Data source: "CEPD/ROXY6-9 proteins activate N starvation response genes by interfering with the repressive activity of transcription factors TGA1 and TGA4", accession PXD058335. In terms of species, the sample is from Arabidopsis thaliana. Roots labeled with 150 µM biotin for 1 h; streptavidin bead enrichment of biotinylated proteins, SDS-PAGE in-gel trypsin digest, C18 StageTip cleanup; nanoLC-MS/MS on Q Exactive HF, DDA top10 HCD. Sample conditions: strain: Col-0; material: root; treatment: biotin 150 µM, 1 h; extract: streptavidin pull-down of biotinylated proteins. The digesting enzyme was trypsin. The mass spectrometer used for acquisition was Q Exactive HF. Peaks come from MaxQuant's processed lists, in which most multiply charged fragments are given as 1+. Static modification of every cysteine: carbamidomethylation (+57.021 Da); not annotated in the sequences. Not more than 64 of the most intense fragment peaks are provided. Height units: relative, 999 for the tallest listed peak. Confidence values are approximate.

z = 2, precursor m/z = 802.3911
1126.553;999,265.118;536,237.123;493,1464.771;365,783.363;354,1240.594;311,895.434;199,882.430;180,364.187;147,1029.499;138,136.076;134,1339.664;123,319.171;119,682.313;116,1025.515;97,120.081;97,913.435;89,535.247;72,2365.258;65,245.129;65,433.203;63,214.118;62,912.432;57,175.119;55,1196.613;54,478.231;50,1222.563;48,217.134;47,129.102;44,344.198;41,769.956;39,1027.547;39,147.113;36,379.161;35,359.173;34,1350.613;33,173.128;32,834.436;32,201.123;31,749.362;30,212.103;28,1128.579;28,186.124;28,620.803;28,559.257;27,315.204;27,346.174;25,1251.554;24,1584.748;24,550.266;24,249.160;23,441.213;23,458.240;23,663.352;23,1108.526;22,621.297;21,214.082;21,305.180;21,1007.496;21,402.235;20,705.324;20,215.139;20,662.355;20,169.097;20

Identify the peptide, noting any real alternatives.
TYVNPFVTFTDSGR
Probability: 0.99

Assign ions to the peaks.
120.081 is imm. F | 136.076 is imm. Y | 173.128 is int. VT-CO | 175.119 is y(1) | 186.124 is int. VN-CO | 201.123 is int. VT | 212.103 is int. NP | 214.118 is int. VN | 217.134 is int. PF-CO | 237.123 is a(2) | 245.129 is int. PF | 265.118 is b(2) | 319.171 is y(3) | 344.198 is int. PFV | 346.174 is b(3)-H2O | 359.173 is int. NPF | 364.187 is b(3) | 433.203 is y(8)-NH3++ | 458.240 is int. VNPF | 478.231 is b(4) | 535.247 is y(5) | 620.803 is y(11)++ | 682.313 is y(6) | 705.324 is b(6)-NH3 | 783.363 is y(7) | 882.430 is y(8) | 1029.499 is y(9) | 1126.553 is y(10) | 1240.594 is y(11) | 1339.664 is y(12)